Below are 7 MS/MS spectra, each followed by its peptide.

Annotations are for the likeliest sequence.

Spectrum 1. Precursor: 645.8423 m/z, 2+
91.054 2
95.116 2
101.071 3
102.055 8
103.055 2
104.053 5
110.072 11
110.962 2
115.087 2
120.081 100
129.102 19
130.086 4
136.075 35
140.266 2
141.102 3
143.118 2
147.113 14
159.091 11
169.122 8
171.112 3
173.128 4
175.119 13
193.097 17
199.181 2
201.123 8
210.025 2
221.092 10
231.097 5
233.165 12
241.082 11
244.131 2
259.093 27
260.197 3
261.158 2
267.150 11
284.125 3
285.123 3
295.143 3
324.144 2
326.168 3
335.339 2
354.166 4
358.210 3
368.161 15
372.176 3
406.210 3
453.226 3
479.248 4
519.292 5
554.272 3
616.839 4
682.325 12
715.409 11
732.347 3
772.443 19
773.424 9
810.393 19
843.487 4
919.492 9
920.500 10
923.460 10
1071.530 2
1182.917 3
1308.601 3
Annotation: y1 = 147.113; y3 = 406.210; y4 = 519.292; y6 = 715.409; y6^2 = 358.210; y7 = 772.443; y8 = 919.492; b2 = 259.093; b3 = 372.176; y1-18 = 129.102; y1-17 = 130.086; b2-18 = 241.082; b3-18 = 354.166; a1 = 102.055; a2 = 231.097; int. IF-28 = 233.165; int. IF = 261.158; immonium F = 120.081; y8 13C = 920.500
Proposed sequence: EEIFGPVLC(cam)VK
ID confidence: 0.99
Not ruled out: n/a
Precursor mass error: +0.8 ppm

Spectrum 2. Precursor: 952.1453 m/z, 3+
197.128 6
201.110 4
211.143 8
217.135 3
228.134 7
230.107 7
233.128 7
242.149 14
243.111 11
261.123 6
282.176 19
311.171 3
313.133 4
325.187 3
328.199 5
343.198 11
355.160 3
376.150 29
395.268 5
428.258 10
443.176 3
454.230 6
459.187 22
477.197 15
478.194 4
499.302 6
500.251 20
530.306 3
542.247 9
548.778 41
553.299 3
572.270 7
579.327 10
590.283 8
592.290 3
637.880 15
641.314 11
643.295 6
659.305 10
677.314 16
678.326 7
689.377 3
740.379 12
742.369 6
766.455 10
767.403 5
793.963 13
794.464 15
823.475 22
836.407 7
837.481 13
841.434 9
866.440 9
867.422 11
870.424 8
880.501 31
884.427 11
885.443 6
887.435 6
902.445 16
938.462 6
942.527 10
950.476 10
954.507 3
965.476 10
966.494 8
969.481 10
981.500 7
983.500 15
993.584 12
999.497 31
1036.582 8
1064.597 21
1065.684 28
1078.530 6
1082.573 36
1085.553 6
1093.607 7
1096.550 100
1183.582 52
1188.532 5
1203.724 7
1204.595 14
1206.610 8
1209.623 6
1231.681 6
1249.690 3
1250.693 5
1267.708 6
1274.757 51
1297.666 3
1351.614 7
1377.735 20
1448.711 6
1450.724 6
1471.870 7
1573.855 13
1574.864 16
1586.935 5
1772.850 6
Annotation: y8 = 902.445; y9 = 999.497; y9^2 = 500.251; y10 = 1096.550; y10^2 = 548.778; y11 = 1183.582; y11^2 = 592.290; y16 = 1772.850; b2 = 242.149; b3 = 343.198; b8 = 884.427; b9 = 983.500; b10 = 1082.573; y10-18 = 1078.530; b3-18 = 325.187; int. PYD = 376.150; int. VVVP = 395.268; int. PTDE = 443.176; int. PYDT = 477.197; int. PTDEV = 542.247; int. PYDTL = 590.283; int. PTDEVV = 641.314; int. PYDTLS = 677.314
Proposed sequence: IQTPTDEVVVPYDTLSPPPEDLEATK
ID confidence: 0.90
Not ruled out: n/a
Precursor mass error: -1.1 ppm

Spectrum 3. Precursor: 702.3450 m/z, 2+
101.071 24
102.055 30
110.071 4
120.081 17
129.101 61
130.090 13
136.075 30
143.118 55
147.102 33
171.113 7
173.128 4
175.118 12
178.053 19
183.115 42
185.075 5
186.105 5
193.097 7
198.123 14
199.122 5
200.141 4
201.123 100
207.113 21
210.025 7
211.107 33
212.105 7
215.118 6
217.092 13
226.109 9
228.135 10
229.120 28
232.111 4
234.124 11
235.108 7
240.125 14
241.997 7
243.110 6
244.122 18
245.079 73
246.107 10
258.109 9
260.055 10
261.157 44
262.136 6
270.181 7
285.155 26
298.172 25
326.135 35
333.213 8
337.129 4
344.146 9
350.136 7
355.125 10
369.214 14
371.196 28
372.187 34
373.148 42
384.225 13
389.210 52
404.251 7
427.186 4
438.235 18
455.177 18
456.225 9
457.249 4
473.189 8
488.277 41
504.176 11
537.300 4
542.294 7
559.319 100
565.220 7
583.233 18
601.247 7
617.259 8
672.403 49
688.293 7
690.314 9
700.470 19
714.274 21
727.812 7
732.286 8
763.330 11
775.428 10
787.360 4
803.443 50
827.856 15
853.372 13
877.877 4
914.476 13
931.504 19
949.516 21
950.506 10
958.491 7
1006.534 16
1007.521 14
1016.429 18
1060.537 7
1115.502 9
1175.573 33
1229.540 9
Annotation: y2 = 261.157; y3 = 389.210; y4 = 488.277; y5 = 559.319; y6 = 672.403; y7 = 803.443; y8 = 931.504; y9 = 1060.537; y10 = 1175.573; b2 = 229.120; b3 = 344.146; b4 = 473.189; b5 = 601.247; b6 = 732.286; y1-18 = 129.101; y3-17 = 372.187; y5-17 = 542.294; y8-17 = 914.476; b2-18 = 211.107; b3-18 = 326.135; b4-18 = 455.177; b5-18 = 583.233; b6-18 = 714.274; a1 = 102.055; a2 = 201.123; int. AV-28 = 143.118; int. AV = 171.113; int. VQ-28 = 200.141; int. VQ = 228.135; int. QN = 243.110; int. DE = 245.079; int. EQ = 258.109; int. DEQM = 504.176; immonium Q = 101.071
Proposed sequence: EVDEQMIAVQNK
ID confidence: 0.99
Not ruled out: n/a
Precursor mass error: -0.6 ppm

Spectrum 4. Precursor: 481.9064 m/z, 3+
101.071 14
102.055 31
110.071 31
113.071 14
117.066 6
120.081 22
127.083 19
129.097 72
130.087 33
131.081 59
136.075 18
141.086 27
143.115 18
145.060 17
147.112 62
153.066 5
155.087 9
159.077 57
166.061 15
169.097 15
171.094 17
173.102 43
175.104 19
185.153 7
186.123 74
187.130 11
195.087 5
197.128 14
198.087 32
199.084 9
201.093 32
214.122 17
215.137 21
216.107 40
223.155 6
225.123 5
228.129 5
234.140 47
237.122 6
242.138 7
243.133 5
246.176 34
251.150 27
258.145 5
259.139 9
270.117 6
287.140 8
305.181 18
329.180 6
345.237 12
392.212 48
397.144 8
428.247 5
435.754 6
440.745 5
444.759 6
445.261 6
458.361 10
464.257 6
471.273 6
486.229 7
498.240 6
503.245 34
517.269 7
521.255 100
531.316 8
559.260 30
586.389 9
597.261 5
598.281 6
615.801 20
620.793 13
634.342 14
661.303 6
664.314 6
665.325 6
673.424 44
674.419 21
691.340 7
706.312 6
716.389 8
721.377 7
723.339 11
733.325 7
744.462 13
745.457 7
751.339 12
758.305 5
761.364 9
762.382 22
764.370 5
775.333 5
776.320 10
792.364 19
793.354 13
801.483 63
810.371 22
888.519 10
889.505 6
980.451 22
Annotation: y1 = 147.112; y2 = 234.140; y3 = 305.181; y4 = 392.212; y5 = 521.255; y6 = 634.342; y7 = 721.377; y10 = 980.451; y11^2 = 559.260; y12^2 = 615.801; y13^2 = 665.325; b2 = 214.122; b4 = 464.257; b7 = 723.339; b8 = 810.371; y1-17 = 130.087; y5-18 = 503.245; b7-17 = 706.312; b8-18 = 792.364; b8-17 = 793.354; a2 = 186.123; int. HGSD = 397.144; immonium E = 102.055; immonium H = 110.071
Proposed sequence: NVIHGSDSIESASK
ID confidence: 0.99
Not ruled out: n/a
Precursor mass error: -1.9 ppm

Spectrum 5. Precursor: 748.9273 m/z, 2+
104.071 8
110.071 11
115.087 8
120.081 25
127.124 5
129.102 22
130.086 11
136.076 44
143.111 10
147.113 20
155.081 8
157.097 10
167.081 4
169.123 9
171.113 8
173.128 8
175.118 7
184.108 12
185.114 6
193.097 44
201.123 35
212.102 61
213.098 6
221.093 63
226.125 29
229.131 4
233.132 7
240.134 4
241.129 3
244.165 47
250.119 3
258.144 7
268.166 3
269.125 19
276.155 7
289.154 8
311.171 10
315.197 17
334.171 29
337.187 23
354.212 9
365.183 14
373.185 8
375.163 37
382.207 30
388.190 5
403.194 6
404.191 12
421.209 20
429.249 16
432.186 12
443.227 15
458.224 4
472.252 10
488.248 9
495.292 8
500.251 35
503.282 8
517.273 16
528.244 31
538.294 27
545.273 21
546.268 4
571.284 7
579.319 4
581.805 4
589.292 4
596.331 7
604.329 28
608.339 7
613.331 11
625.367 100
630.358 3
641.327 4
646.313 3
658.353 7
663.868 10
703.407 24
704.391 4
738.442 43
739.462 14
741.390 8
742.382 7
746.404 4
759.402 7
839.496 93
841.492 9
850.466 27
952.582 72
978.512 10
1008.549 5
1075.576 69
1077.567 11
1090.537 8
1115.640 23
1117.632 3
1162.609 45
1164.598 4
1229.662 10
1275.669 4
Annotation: y1 = 147.113; y2 = 244.165; y3 = 315.197; y4 = 429.249; y6 = 625.367; y7 = 738.442; y8 = 839.496; y9 = 952.582; y10 = 1115.640; y12^2 = 663.868; b2 = 171.113; b3 = 268.166; b4 = 382.207; b5 = 545.273; b6 = 658.353; b7 = 759.402; y1-18 = 129.102; y1-17 = 130.086; y6-17 = 608.339; b4-17 = 365.183; b5-17 = 528.244; b6-17 = 641.327; b7-18 = 741.390; b7-17 = 742.382; a4 = 354.212; a5 = 517.273; a6 = 630.358; int. GPN = 269.125; int. PVN = 311.171; int. PNY = 375.163; int. GPNY = 432.186; int. PNYL = 488.248; immonium Y = 136.076
Proposed sequence: LGPNYLTLPVNAPK
ID confidence: 0.99
Not ruled out: n/a
Precursor mass error: +0.1 ppm
Likely co-fragmented peptide: GYISPQFVTNLEK (2+, m/z 748.39): b2 = 221.093; y2 = 276.155; b4 = 421.209; y4 = 503.282; y5 = 604.329; y7 = 850.466; y9 = 1075.576; y10 = 1162.609

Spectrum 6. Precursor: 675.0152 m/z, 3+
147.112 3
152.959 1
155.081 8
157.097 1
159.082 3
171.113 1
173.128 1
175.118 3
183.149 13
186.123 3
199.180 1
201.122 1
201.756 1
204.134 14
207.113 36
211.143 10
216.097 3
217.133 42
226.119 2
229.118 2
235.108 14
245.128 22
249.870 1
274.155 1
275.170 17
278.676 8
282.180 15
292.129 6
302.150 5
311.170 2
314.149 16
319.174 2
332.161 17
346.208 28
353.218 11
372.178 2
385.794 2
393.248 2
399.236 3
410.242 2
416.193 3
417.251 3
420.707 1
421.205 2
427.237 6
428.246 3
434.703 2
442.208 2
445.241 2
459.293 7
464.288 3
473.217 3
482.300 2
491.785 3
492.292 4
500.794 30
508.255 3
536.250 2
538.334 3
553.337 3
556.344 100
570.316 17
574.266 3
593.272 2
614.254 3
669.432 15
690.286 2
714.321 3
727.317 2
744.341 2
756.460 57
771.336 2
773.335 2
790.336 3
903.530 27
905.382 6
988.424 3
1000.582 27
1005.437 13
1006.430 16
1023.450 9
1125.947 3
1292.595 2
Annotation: y1 = 147.112; y2 = 204.134; y3 = 275.170; y4 = 346.208; y5 = 459.293; y6 = 556.344; y6^2 = 278.676; y7 = 669.432; y8 = 756.460; y9 = 903.530; y10 = 1000.582; y10^2 = 500.794; b2 = 235.108; b3 = 292.129; b5 = 536.250; b6 = 593.272; b11 = 1023.450; y2-18 = 186.123; y10-18^2 = 491.785; b7-17 = 690.286; b10-17 = 905.382; b11-18 = 1005.437; b11-17 = 1006.430; a2 = 207.113; a5 = 508.255; int. GP = 155.081; int. SL-28 = 173.128; int. LP-28 = 183.149; int. SL = 201.122; int. LP = 211.143; int. NT = 216.097; int. PF-28 = 217.133; int. PF = 245.128; int. PIA = 282.180; int. GPF = 302.150; int. PFS-18 = 314.149; int. PFS = 332.161; int. PIAA = 353.218; int. PIAAG = 410.242; int. PFGN = 416.193; int. PFSL = 445.241; int. PFGNTG = 574.266
Proposed sequence: AYGPFGNTGGTPFSLPIAAGK
ID confidence: 0.99
Not ruled out: n/a
Precursor mass error: +1.3 ppm

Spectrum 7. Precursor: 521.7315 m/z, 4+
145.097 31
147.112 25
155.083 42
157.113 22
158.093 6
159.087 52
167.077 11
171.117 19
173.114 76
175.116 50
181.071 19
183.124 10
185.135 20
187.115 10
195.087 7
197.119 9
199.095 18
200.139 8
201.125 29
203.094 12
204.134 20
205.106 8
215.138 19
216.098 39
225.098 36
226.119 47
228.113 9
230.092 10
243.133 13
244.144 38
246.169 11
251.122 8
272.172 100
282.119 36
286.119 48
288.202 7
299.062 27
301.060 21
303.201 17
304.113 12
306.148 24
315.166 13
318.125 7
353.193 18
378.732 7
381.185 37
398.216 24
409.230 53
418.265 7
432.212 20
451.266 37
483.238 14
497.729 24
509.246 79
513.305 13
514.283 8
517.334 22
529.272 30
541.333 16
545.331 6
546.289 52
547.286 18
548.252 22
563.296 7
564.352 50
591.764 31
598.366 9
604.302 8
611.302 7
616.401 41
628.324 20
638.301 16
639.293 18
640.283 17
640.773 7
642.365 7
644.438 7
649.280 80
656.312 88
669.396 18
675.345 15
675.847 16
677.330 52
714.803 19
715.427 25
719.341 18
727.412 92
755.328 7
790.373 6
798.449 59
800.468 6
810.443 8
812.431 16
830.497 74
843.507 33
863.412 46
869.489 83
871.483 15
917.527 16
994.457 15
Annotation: y1 = 175.116; y2 = 272.172; y3 = 409.230; y4 = 546.289; y5 = 677.330; y6 = 863.412; y6^2 = 432.212; y7 = 994.457; y7^2 = 497.729; y8^2 = 548.252; y9^2 = 591.764; y10^2 = 649.280; y11^2 = 714.803; b2 = 225.098; b3 = 282.119; b4 = 381.185; b5 = 509.246; b6 = 656.312; y1-17 = 158.093; y10-18^2 = 640.283; y10-17^2 = 640.773; b6-18 = 638.301; b6-17 = 639.293; a4 = 353.193; a6 = 628.324; int. DST = 304.113
Proposed sequence: SHGVQFMDSTMWMHHPR
ID confidence: 0.99
Not ruled out: n/a
Precursor mass error: -0.3 ppm

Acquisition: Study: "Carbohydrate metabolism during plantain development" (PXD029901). Organism: Musa AAB Group. Sample conditions: material: fruit pulp; extract: phenol extraction, ammonium acetate precipitation, tryptic digest. Enzyme used for proteolysis: trypsin. Acquired on Q Exactive.